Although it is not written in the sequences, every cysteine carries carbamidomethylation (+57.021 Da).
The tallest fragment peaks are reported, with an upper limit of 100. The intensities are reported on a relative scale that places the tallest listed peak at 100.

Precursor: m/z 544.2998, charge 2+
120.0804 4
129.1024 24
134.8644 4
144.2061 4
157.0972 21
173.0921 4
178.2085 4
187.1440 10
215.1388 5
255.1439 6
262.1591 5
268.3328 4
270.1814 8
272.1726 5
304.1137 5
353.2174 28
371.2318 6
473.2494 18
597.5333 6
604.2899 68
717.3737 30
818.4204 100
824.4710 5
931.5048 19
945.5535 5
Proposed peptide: [Carbamyl]-IITIMSNPR
Confidence: 0.85
Alternative assignments: something unlisted (confidence 0.15)
PTMs: carbamylation on the N-terminus; Theoretical neutral mass: 1086.5856 Da; Source protein: Small ribosomal subunit protein uS13 (LOC113493481, A0A2H4WW82); Protein positions: 67-75; Taxon: Trichoplusia ni; Measured neutral mass: 1086.585 Da; Residues whose order the peaks leave open: S6-N7, P8-R9
Assignments:
272.17  y2
473.25  y4
604.29  y5
717.37  y6
818.42  y7
931.50  y8
157.10  b1
270.18  b2
371.23  b3
255.14  y2-NH3
353.22  b3-H2O
129.10  a1
187.14  internal IT-CO
215.14  internal IT

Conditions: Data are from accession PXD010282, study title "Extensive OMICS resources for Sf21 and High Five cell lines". Organisms in this study: Spodoptera frugiperda and Trichoplusia ni. Sample conditions: strain: High Five; material: cells; extract: tryptic peptides, high pH reversed-phase prefractionated; method: MaxQuant Andromeda peak list, HCD FTMS. The proteins underwent trypsin digestion. Note that fragments of known charge are reported as if singly charged.